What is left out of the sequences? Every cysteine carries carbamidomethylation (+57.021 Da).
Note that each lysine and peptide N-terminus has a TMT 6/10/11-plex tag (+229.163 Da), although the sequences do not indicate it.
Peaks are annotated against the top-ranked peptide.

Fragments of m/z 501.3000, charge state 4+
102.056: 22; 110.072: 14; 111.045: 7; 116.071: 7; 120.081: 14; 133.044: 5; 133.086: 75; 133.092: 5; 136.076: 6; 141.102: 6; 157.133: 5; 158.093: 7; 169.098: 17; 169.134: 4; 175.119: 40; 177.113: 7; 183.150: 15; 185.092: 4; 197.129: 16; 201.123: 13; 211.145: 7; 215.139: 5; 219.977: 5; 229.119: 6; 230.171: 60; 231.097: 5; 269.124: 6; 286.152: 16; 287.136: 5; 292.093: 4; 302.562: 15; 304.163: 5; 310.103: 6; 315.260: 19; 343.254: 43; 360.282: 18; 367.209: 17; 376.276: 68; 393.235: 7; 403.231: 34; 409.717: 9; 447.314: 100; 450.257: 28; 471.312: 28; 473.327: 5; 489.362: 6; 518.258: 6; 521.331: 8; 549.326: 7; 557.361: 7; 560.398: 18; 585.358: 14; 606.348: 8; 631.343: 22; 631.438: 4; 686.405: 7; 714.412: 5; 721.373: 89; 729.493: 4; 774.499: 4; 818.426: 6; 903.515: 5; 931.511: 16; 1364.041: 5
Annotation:
- 376.276: y1
- 447.314: y2
- 560.398: y3
- 631.438: y4
- 393.235: b1
- 450.257: b2
- 549.326: b3
- 606.348: b4
- 721.373: b5
- 818.426: b6
- 931.511: b7
- 521.331: a3
- 903.515: a7
- 102.056: imm. E
- 136.076: imm. Y
- 230.171: whole tag
Possible identities: {"YGVGDPILTEPAIAK": 0.99}
Protein: Titin (Ttn, A2ASS6); Organism: Mus musculus; Measured neutral mass: 2001.171 Da; Stretches of unproven order: L8-P11

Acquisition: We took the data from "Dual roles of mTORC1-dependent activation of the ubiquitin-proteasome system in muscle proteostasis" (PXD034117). Sample origin: Mus musculus. Proteomics of mouse muscle with chronic mTORC1 stimulation through muscle-specific Tsc1 deletion, with or without PKB/Akt stimulation, compared with controls. The study tests how mTORC1 drives ubiquitin-proteasome system stimulation and muscle atrophy. Sample details: material: skeletal muscle. Proteolytic enzyme: trypsin. What were the spectra measured on? Q Exactive HF.